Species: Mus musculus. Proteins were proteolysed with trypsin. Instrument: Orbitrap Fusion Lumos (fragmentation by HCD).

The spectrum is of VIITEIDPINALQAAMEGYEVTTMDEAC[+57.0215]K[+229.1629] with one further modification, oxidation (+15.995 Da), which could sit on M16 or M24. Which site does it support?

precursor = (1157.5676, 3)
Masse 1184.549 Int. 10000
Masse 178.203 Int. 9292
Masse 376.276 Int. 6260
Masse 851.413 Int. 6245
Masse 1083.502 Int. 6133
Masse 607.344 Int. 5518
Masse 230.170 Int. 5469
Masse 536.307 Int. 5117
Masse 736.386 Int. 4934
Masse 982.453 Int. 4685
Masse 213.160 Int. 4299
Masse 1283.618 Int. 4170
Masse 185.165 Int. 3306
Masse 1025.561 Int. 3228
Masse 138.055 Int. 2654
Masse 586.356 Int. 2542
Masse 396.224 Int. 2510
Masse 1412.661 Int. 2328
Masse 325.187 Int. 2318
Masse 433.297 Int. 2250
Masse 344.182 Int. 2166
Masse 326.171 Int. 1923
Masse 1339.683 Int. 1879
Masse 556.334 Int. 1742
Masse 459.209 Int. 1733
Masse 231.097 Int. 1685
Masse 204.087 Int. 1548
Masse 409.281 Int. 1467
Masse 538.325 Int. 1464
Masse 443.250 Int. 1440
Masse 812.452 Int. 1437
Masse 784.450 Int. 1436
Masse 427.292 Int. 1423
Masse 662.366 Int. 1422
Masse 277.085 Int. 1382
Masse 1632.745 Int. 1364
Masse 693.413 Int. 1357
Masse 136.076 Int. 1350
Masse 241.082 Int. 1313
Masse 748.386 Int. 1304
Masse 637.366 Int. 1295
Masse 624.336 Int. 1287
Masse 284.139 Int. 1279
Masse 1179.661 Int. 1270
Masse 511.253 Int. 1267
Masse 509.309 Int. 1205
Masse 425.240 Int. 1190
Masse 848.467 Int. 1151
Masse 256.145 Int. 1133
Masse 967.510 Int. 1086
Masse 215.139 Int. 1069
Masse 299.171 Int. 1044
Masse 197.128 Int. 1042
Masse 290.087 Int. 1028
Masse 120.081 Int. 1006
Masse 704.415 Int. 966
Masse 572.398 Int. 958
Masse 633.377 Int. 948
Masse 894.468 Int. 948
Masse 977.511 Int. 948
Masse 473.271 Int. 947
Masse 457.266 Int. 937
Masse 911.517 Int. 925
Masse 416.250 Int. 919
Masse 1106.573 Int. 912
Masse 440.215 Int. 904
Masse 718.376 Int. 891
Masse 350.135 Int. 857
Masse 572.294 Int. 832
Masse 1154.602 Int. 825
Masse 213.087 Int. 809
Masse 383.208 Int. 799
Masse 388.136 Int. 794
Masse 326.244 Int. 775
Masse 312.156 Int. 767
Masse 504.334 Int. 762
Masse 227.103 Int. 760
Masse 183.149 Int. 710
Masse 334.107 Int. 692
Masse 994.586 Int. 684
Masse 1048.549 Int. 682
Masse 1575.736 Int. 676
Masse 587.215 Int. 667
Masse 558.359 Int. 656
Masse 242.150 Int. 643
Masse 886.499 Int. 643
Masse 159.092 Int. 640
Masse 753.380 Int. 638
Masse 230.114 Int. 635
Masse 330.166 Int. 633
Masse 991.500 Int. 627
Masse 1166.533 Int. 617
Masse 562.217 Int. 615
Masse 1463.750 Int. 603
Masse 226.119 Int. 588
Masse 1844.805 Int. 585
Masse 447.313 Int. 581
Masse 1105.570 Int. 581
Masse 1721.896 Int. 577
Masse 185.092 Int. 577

Agreement with y6 at 982.453, y7 at 1083.502 and y8 at 1184.549 is found for M16 but not for M24. Localized to M16: VIITEIDPINALQAAM[+15.9949]EGYEVTTMDEAC[+57.0215]K[+229.1629].

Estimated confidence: 99%
Labelled peaks: 376.28 y1; 536.31 y2; 607.34 y3; 736.39 y4; 851.41 y5; 982.45 y6; 1083.50 y7; 1184.55 y8; 1283.62 y9; 1412.66 y10; 1575.74 y11; 1632.75 y12; 213.16 b2; 326.24 b3; 427.29 b4; 556.33 b5; 784.45 b7; 994.59 b9; 1179.66 b11; 718.38 y4-18; 1166.53 y8-18; 409.28 b4-18; 538.33 b5-18; 185.17 a2; 185.09 internal-DP-28; 197.13 internal-IT-18; 213.09 internal-DP; 215.14 internal-IT; 231.10 internal-TE; 242.15 internal-LQ; 277.09 internal-M[+15.9949]E; 299.17 internal-INA; 312.16 internal-EVT-18; 325.19 internal-PIN; 326.17 internal-IDP; 330.17 internal-EVT; 334.11 internal-M[+15.9949]EG; 344.18 internal-ITE; 350.14 internal-EGY; 396.22 internal-PINA; 440.22 internal-DPIN; 457.27 internal-IITE; 459.21 internal-TEID; 509.31 internal-PINAL; 637.37 internal-PINALQ; 136.08 imm. Y; 230.17 tag ion